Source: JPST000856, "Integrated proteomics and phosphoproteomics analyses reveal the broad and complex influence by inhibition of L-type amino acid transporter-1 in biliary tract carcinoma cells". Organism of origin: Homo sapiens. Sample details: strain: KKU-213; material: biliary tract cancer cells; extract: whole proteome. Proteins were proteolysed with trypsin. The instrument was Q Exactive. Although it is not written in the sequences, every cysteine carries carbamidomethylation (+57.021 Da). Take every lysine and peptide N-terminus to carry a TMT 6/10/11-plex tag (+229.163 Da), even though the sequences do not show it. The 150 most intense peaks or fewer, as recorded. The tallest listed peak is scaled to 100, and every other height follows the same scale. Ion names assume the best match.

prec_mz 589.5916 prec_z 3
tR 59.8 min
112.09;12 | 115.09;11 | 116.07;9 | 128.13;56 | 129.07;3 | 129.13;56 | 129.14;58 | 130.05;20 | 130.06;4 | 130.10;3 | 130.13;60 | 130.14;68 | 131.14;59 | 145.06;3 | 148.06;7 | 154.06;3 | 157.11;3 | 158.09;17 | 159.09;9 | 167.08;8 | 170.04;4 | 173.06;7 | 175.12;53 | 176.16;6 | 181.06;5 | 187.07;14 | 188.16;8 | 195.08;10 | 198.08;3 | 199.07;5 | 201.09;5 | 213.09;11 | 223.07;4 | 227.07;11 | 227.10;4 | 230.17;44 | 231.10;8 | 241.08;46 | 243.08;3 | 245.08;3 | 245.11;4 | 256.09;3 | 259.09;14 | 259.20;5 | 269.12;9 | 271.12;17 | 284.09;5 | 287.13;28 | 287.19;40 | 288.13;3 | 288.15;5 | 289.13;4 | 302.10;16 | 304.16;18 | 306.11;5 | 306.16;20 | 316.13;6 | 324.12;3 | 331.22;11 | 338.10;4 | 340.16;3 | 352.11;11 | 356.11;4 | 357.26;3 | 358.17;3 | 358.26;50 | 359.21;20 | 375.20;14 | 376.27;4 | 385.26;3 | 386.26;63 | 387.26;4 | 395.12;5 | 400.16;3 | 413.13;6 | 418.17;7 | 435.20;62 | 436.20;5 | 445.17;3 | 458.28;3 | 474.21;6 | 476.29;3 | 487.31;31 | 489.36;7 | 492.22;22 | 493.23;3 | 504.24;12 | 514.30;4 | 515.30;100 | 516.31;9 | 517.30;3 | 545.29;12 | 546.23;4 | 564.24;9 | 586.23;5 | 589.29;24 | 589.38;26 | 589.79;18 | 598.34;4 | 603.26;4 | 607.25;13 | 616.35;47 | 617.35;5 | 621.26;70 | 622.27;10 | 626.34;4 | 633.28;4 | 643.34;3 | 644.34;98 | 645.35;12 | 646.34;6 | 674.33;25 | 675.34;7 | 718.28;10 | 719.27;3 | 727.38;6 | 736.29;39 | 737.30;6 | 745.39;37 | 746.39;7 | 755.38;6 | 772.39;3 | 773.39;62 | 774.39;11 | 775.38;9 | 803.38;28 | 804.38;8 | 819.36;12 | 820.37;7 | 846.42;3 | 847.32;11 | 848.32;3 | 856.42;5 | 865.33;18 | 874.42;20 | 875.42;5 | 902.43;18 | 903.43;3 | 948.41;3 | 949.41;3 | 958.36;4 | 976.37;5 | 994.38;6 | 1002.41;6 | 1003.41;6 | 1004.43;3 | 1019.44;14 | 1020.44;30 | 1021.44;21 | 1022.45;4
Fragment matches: y1 +E (148.06) | y2 +R (304.16) | y3 +M (435.20) | y4 +E (564.24) | y5 +G (621.26) | y6 +D (736.29) | y7 +E (865.33) | y8 +E (994.38) | b1 +G (287.19) | b2 +V (386.26) | b3 +E (515.30) | b4 +E (644.34) | b5 +E (773.39) | b6 +E (902.43) | y1-H2O (130.05) | y2-NH3 (287.13) | y3-NH3 (418.17) | y4-H2O (546.23) | y5-H2O (603.26) | y6-H2O (718.28) | y6-NH3 (719.27) | y7-H2O (847.32) | y8-H2O (976.37) | b4-H2O (626.34) | b5-H2O (755.38) | a1 (259.20) | a2 (358.26) | a3 (487.31) | a4 (616.35) | a5 (745.39) | DG-CO internal (145.06) | DG internal (173.06) | GE internal (187.07) | ED-H2O internal (227.07) | EE-CO internal (231.10) | EE-H2O internal (241.08) | ED internal (245.08) | EE internal (259.09) | EDG-H2O internal (284.09) | MR internal (288.15) | EDG internal (302.10) | GEMR internal (474.21) | imm(R-NH3) (112.09) | cleaved tag (230.17) | reporter (128.13) | reporter (129.13) | reporter (129.14) | reporter (130.13) | reporter (130.14) | reporter (131.14) | y2-NH3 13C (288.13) | b2 13C (387.26) | y3 13C (436.20) | b3 13C (516.31) | a4 13C (617.35) | y5 13C (622.27) | b4 13C (645.35) | y6 13C (737.30) | a5 13C (746.39) | b5 13C (774.39) | y7-H2O 13C (848.32) | b6 13C (903.43)
Possible identities:
* GVEEEEEDGEMRE (99%)
Calculated mass: 1765.7515 Da
Intensity explained: 66%
Taxon: Homo sapiens
Precursor neutral mass: 1765.753 Da
Stretches of unproven order: none